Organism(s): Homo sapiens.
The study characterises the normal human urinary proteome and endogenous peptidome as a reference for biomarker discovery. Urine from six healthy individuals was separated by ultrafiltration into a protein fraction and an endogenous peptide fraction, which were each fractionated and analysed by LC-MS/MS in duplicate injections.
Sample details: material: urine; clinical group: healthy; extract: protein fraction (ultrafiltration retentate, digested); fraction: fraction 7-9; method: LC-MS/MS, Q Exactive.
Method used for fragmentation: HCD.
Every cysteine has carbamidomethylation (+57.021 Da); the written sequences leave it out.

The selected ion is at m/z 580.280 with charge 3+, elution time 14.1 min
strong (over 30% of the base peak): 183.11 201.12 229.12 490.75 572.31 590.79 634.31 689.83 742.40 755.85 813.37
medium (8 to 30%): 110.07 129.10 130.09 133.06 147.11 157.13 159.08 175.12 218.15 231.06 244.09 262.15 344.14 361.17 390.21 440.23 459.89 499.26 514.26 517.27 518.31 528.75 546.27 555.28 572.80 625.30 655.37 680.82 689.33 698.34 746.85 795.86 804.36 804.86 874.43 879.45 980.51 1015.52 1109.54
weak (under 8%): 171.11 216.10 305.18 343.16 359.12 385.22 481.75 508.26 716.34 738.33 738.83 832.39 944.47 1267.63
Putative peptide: LDDQSAETHSHKQSR
Estimated probability: 90%
Protein: Osteopontin (SPP1, P10451); Taxon: Homo sapiens; Measured neutral mass: 1737.818 Da; Order taken from the database: none
Annotated peaks: 110.07 is imm(H), 159.08 is internal SA, 175.12 is y1, 201.12 is a2, 216.10 is internal QS, 229.12 is b2, 231.06 is internal DD, 244.09 is internal DQ, 262.15 is y2, 344.14 is b3, 359.12 is internal DDQ, 390.21 is y3, 440.23 is y7²⁺, 481.75 is y8-H2O²⁺, 490.75 is y8²⁺, 518.31 is y4, 546.27 is y9-H2O²⁺, 555.28 is y9²⁺, 590.79 is y10²⁺, 625.30 is y11-H2O²⁺, 634.31 is y11²⁺, 655.37 is y5, 689.33 is y12-H2O²⁺, 689.83 is y12-NH3²⁺, 698.34 is y12²⁺, 742.40 is y6, 746.85 is y13-H2O²⁺, 755.85 is y13²⁺, 804.36 is y14-H2O²⁺, 804.86 is y14-NH3²⁺, 813.37 is y14²⁺, 879.45 is y7, 980.51 is y8, 1109.54 is y9